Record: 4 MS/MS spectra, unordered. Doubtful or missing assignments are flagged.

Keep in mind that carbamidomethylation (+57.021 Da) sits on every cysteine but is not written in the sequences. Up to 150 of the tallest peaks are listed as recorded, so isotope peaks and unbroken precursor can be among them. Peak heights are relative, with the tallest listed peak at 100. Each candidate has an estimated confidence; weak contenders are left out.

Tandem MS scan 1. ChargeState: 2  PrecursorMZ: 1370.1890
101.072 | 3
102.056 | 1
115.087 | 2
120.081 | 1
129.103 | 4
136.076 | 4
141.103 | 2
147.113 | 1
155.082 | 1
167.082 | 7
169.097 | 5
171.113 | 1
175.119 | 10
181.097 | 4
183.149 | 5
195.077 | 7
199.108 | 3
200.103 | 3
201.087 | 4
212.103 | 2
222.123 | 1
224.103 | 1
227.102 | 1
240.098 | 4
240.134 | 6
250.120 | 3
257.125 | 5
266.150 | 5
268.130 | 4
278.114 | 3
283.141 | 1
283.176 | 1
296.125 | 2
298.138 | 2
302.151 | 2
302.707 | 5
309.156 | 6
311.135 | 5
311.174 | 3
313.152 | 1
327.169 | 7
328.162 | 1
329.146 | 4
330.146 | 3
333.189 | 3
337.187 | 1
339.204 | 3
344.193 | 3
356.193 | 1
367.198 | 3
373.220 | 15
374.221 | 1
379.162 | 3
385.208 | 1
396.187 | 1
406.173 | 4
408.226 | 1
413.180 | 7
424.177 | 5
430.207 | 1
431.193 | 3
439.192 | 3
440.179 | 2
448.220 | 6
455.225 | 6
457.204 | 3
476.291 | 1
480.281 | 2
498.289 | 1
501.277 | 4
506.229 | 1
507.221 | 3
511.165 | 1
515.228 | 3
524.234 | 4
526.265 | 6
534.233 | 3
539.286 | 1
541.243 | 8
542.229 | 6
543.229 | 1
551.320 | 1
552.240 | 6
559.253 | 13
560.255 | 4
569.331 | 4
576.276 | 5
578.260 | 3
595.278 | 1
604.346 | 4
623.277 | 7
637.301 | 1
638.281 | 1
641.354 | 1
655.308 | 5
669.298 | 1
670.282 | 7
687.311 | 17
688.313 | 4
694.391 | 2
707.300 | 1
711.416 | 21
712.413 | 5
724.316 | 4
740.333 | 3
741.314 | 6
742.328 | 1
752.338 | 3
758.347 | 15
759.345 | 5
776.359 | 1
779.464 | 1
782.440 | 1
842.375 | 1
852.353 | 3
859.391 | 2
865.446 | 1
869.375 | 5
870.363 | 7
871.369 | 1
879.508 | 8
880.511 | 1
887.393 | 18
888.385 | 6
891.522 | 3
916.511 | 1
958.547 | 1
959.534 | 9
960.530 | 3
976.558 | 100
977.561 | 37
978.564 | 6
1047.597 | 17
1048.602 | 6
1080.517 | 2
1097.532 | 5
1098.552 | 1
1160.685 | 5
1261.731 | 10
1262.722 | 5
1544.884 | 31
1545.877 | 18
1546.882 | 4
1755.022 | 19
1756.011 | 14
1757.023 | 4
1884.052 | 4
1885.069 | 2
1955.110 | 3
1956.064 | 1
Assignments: 175.119 is y1+, 373.220 is y3+, 501.277 is y4+, 711.416 is y6+, 879.508 is y8+, 976.558 is y9+, 1047.597 is y10+, 1160.685 is y11+, 1261.731 is y12+, 1544.884 is y15+, 1755.022 is y17+, 1884.052 is y18+, 1955.110 is y19+, 356.193 is y3-NH3+, 694.391 is y6-NH3+, 958.547 is y9-H2O+, 959.534 is y9-NH3+, 431.193 is b4-H3PO4+, 511.165 is b4-H2O+, 559.253 is b5-H3PO4+, 687.311 is b6-H3PO4+, 758.347 is b7-H3PO4+, 887.393 is b8-H3PO4+, 1097.532 is b10-H3PO4+, 141.103 is internal-AP-CO, 169.097 is internal-AP, 171.113 is internal-PT-CO, 181.097 is internal-PT-H2O, 199.108 is internal-PT, 200.103 is internal-QA, 201.087 is internal-AE, 227.102 is internal-EP, 257.125 is internal-QQ, 266.150 is internal-APP, 298.138 is internal-AEP, 309.156 is internal-PTQ-H2O, 311.135 is internal-QAE-H2O, 327.169 is internal-PTQ, 328.162 is internal-QQA, 329.146 is internal-QAE, 337.187 is internal-APPA, 339.204 is internal-PIQ, 385.208 is internal-PSVT, 455.225 is internal-PTQQ, 457.204 is internal-QQAE, 476.291 is internal-PPAPI, 526.265 is internal-PTQQA, 569.331 is internal-PSVTLA, 604.346 is internal-PPAPIQ, 655.308 is internal-PTQQAE, 101.072 is imm Q, 102.056 is imm E, 136.076 is imm Y, 374.221 is y3+ M+1, 560.255 is b5-H3PO4+ M+1, 688.313 is b6-H3PO4+ M+1, 712.413 is y6+ M+1, 759.345 is b7-H3PO4+ M+1, 880.511 is y8+ M+1, 960.530 is y9-NH3+ M+1, 977.561 is y9+ M+1, 978.564 is y9+ M+2, 1048.602 is y10+ M+1, 1545.877 is y15+ M+1, 1546.882 is y15+ M+2, 1756.011 is y17+ M+1, 1757.023 is y17+ M+2, 1885.069 is y18+ M+1
Peptide matches:
1. YS(+79.97)PTQQAEPIPSVTLAPPAPIQPTR, probability 0.80
2. YSPT(+79.97)QQAEPIPSVTLAPPAPIQPTR, probability 0.20
Positional isomers that this scan does not fully resolve.
From protein: Nrm1 (NCU04927, Q7S3U0)

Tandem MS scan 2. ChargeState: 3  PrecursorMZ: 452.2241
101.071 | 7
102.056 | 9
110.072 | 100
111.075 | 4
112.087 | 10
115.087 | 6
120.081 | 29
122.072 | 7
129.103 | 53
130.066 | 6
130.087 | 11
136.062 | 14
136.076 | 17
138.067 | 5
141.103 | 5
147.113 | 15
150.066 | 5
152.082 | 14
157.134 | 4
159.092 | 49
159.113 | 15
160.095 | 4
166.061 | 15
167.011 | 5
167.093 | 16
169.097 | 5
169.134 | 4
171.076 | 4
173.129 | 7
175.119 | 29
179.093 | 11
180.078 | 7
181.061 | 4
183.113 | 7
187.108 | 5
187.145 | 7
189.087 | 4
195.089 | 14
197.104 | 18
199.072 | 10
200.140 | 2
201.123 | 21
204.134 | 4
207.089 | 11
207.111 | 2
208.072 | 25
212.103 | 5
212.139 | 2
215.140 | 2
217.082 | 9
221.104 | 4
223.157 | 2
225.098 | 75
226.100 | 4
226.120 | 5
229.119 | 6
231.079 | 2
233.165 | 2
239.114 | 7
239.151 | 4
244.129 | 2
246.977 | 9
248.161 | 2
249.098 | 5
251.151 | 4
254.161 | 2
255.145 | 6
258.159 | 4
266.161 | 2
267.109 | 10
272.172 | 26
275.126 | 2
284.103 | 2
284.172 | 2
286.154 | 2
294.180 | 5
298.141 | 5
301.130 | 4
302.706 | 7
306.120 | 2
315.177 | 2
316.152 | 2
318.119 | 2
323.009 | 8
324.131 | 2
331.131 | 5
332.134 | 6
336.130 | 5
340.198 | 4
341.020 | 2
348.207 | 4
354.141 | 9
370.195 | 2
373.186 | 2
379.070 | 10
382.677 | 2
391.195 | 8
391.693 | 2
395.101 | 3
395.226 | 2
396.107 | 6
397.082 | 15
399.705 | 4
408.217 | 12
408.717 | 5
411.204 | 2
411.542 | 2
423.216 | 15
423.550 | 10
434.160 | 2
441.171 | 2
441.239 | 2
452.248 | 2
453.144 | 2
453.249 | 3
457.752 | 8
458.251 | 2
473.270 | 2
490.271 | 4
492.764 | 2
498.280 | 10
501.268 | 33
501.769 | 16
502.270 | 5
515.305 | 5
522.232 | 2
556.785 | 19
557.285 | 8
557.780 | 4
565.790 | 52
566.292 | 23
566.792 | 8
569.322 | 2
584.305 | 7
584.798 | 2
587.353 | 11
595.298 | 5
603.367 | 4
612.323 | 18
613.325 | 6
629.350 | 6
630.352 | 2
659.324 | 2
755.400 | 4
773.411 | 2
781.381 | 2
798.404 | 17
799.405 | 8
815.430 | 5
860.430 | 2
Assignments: 175.119 is y1+, 272.172 is y2+, 515.305 is y4+, 258.159 is y4++, 629.350 is y5+, 315.177 is y5++, 815.430 is y6+, 408.217 is y6++, 457.752 is y7++, 501.268 is y8++, 565.790 is y9++, 423.216 is y10+++, 225.098 is b2+, 354.141 is b3+, 441.171 is b4+, 254.161 is y2-H2O+, 255.145 is y2-NH3+, 498.280 is y4-NH3+, 612.323 is y5-NH3+, 798.404 is y6-NH3+, 399.705 is y6-NH3++, 556.785 is y9-H2O++, 207.089 is b2-H2O+, 336.130 is b3-H2O+, 522.232 is b5-H2O+, 197.104 is a2+, 159.113 is internal-SV-CO, 169.097 is internal-SV-H2O, 187.108 is internal-SV, 189.087 is internal-ES-CO, 199.072 is internal-ES-H2O, 217.082 is internal-ES, 239.114 is internal-HE-CO, 249.098 is internal-HE-H2O, 267.109 is internal-HE, 286.154 is internal-VW, 298.141 is internal-ESV-H2O, 301.130 is internal-WN, 316.152 is internal-ESV, 373.186 is internal-SVW, 102.056 is imm E, 110.072 is imm H, 112.087 is imm R-NH3, 159.092 is imm W, 111.075 is imm H M+1, 160.095 is imm W M+1, 226.100 is b2+ M+1, 408.717 is y6++ M+1, 423.550 is y10+++ M+1, 458.251 is y7++ M+1, 501.769 is y8++ M+1, 502.270 is y8++ M+2, 557.285 is y9-H2O++ M+1, 566.292 is y9++ M+1, 566.792 is y9++ M+2, 613.325 is y5-NH3+ M+1, 630.352 is y5+ M+1, 799.405 is y6-NH3+ M+1
Peptide matches:
1. SHESVWNSRPR, probability 0.99
From protein: Small ribosomal subunit protein uS14 (rps-29, Q9C2P2)

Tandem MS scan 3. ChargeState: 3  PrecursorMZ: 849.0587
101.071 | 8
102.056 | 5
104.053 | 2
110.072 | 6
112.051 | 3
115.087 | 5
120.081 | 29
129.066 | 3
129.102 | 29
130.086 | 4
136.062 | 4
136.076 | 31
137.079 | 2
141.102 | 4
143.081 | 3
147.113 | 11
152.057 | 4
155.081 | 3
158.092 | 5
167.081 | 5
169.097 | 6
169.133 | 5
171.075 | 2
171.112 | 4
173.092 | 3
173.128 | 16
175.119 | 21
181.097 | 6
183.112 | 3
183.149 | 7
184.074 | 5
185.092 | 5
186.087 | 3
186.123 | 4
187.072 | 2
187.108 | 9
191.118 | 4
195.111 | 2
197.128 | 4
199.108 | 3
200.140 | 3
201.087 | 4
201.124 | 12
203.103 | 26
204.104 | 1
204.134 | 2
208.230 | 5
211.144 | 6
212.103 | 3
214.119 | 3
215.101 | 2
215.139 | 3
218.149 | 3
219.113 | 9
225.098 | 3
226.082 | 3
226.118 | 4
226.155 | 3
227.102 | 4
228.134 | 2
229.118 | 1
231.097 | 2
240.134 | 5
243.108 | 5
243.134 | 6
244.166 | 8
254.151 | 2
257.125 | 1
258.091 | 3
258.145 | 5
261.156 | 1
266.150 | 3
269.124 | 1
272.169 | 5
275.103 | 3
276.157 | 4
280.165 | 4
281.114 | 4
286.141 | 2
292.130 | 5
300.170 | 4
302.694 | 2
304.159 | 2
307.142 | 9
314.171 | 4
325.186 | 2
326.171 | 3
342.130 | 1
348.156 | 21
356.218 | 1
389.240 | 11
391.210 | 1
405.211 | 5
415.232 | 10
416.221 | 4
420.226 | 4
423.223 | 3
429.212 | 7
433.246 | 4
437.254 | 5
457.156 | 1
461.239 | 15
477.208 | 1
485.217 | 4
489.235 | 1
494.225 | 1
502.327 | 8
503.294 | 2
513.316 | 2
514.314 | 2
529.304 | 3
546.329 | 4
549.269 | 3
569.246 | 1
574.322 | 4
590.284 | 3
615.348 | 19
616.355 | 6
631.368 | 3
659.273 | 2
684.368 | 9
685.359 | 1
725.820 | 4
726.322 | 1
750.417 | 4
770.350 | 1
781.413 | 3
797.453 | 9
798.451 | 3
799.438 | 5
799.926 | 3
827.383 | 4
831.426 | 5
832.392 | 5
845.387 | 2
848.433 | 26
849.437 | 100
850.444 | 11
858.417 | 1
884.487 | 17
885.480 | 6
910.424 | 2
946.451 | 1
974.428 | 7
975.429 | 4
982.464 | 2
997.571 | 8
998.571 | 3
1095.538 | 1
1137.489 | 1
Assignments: 175.119 is y1+, 304.159 is y2+, 405.211 is y3+, 615.348 is y5+, 982.464 is y8+, 1095.538 is y9+, 845.387 is b8+, 974.428 is b9+, 1137.489 is b10+, 569.246 is b10++, 725.820 is b13++, 158.092 is y1-NH3+, 684.368 is y6-H3PO4+, 797.453 is y7-H3PO4+, 884.487 is y8-H3PO4+, 997.571 is y9-H3PO4+, 910.424 is b9-CH4SO+, 437.254 is internal-LHSV, 477.208 is internal-YQNA, 485.217 is internal-M(+15.99)SLH, 101.071 is imm Q, 102.056 is imm E, 104.053 is imm M, 110.072 is imm H, 136.076 is imm Y, 137.079 is imm Y M+1, 616.355 is y5+ M+1, 726.322 is b13++ M+1, 798.451 is y7-H3PO4+ M+1, 975.429 is b9+ M+1, 998.571 is y9-H3PO4+ M+1
Peptide matches:
1. SSM(+15.99)SLHSVEYQNALSLS(+79.97)PITER, probability 0.90
From protein: SAM and PH domain-containing protein (ham-9, Q7S041)

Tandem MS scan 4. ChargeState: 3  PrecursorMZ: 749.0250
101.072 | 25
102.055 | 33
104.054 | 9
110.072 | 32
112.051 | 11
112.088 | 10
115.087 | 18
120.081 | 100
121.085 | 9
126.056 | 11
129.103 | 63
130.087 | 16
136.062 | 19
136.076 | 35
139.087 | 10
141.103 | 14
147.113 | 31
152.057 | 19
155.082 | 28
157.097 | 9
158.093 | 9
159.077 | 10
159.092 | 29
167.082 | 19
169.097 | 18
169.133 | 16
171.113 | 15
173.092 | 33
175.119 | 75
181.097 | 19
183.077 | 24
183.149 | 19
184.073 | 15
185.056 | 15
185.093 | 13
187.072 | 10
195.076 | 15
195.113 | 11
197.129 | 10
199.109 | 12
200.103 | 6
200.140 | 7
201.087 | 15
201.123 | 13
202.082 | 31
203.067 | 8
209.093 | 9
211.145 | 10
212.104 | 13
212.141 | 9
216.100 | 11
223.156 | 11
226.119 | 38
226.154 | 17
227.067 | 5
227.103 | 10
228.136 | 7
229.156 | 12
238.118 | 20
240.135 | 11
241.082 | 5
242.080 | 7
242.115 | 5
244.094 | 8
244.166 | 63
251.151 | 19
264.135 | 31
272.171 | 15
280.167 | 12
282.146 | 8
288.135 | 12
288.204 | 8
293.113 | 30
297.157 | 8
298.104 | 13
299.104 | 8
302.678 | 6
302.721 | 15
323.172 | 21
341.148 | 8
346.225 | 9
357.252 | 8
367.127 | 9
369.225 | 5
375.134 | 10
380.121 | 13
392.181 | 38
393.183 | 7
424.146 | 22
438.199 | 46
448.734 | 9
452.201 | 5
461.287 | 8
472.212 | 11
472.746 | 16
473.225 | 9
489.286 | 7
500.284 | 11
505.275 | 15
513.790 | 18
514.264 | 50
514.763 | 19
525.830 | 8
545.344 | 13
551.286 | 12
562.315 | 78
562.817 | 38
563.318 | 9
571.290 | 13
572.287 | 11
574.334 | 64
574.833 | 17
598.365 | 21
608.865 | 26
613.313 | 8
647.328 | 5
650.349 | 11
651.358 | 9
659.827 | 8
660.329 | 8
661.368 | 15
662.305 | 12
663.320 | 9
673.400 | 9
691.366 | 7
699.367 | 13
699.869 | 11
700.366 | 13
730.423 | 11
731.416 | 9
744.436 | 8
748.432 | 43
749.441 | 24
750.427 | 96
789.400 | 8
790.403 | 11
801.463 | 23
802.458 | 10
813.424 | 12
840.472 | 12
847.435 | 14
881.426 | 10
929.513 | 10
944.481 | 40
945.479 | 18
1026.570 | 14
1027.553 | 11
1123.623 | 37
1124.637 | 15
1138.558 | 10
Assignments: 175.119 is y1+, 288.204 is y2+, 673.400 is y6+, 730.423 is y7+, 801.463 is y8+, 929.513 is y9+, 1026.570 is y10+, 513.790 is y10++, 1123.623 is y11+, 562.315 is y11++, 158.093 is y1-NH3+, 505.275 is y10-NH3++, 375.134 is b4-H3PO4+, 101.072 is imm Q, 104.054 is imm M, 112.088 is imm R-NH3, 562.817 is y11++ M+1, 563.318 is y11++ M+2
Peptide matches:
1. S(+79.97)M(+15.99)SAPPQDLVPPQAGALSNLR, probability 0.45
2. SM(+15.99)S(+79.97)APPQDLVPPQAGALSNLR, probability 0.45
Positional isomers that this scan does not fully resolve.
From protein: IDC1 protein (ham-5, V5IN79)

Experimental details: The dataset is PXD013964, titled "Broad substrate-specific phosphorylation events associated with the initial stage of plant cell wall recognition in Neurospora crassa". Biological source: Neurospora crassa. The digest was prepared with trypsin. These spectra were measured on Q Exactive.